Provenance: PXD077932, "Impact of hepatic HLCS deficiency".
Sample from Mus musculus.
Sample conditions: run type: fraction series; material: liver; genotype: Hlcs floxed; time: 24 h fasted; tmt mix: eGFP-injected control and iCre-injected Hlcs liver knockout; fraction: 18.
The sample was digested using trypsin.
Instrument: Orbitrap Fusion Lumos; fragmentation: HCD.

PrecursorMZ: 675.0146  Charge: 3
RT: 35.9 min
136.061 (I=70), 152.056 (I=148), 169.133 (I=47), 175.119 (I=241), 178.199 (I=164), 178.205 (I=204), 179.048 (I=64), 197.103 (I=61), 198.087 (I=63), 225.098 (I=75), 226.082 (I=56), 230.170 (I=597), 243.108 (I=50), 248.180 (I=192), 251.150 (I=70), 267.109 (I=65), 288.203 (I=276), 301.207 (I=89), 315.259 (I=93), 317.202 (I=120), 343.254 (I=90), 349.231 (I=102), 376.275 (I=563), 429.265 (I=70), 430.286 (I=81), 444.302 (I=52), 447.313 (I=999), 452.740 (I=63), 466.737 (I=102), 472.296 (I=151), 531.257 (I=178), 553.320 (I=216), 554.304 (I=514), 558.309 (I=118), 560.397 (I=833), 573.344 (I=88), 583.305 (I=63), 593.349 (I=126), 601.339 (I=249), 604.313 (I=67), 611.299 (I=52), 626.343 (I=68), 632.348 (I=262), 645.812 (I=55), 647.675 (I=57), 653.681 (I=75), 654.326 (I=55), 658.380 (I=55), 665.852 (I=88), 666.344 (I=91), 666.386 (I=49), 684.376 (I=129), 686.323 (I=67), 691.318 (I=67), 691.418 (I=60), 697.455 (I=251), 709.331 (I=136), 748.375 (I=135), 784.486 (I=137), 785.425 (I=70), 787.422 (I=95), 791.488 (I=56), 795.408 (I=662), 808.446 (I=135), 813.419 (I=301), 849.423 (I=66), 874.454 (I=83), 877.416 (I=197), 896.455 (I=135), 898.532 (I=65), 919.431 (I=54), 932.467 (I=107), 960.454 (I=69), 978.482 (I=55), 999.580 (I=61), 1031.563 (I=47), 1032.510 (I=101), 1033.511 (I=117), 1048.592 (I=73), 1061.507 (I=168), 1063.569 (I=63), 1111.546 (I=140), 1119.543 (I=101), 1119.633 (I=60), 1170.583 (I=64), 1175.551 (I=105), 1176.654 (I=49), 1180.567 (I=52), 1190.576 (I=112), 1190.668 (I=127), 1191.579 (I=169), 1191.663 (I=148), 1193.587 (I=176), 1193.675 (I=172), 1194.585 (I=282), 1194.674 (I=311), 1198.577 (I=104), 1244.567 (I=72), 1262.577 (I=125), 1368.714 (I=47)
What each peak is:
- y1, 376.275
- y2, 447.313
- y3, 560.397
- y4, 697.455
- y4(2+), 349.231
- y5, 784.486
- y6, 898.532
- y7, 999.580
- b1, 343.254
- b2, 472.296
- b3, 601.339
- b4, 748.375
- b5, 877.416
- y2-NH3, 430.286
- b4-CH4SO, 684.376
- b5-CH4SO, 813.419
- b6-CH4SO, 960.454
- b7-CH4SO, 1061.507
- b8-CH4SO, 1175.551
- b9-CH4SO, 1262.577
- a1, 315.259
- a2, 444.302
- a3, 573.344
- a5, 849.423
- precursor-CH4SO(3+), 653.681
- whole tag, 230.170
Proposed sequence: (+229.16)-IEEM(+15.99)EM(+15.99)TNSHLAK(+229.16)
Assignment confidence: 0.99
Precursor error: +2.6 ppm | Share of listed intensity explained: 40% | Order taken from the database: none